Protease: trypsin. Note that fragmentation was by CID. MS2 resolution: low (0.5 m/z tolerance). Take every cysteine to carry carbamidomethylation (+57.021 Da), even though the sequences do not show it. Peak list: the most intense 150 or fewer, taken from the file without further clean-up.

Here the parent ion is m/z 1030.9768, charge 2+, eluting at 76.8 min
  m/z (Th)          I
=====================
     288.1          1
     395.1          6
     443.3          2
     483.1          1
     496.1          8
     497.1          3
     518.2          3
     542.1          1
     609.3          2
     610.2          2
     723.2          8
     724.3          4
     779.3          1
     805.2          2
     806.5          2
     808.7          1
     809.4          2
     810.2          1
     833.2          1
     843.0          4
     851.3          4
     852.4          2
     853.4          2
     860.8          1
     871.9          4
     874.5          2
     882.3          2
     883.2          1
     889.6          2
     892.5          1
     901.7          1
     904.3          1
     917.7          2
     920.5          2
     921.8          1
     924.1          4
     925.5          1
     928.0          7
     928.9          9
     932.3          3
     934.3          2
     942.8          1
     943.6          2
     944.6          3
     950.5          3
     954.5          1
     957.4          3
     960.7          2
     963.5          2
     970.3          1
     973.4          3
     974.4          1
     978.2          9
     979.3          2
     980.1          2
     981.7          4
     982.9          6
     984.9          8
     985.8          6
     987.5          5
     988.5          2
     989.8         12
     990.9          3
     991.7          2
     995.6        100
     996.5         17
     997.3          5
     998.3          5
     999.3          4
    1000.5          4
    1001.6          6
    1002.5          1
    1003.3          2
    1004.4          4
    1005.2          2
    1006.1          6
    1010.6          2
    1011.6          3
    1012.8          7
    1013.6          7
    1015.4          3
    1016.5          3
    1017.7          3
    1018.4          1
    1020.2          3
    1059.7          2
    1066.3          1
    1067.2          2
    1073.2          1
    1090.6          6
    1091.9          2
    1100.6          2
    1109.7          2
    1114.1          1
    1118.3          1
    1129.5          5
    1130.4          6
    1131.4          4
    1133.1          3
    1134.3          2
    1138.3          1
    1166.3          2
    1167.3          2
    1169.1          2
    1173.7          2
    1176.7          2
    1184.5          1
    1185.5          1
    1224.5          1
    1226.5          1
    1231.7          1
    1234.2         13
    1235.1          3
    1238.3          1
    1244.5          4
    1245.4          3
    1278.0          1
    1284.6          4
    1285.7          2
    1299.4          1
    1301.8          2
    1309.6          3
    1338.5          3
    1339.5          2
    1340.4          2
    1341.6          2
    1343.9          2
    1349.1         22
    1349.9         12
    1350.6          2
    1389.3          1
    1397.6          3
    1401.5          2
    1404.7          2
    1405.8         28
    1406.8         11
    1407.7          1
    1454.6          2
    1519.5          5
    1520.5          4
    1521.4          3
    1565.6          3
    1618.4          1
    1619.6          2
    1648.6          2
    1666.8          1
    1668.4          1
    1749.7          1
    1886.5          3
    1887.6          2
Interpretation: LTVEVDCDMFQNLTGYR 0.90
Mods: only the fixed ones
Theoretical neutral mass: 2059.9343 Da
Explained intensity: 13%
Backbone bonds with an ion: 9 of 16
Ion assignments: 395.1 is y3; 496.1 is y4; 497.1 is y4 13C; 609.3 is y5; 723.2 is y6; 724.3 is y6 13C; 851.3 is y7; 852.4 is y7 13C; 932.3 is b8; 998.3 is y8; 999.3 is y8 13C; 1129.5 is y9; 1244.5 is y10; 1245.4 is y10 13C; 1338.5 is b11; 1339.5 is b11 13C; 1519.5 is y12; 1520.5 is y12 13C; 1565.6 is b13; 1648.6 is b14-H2O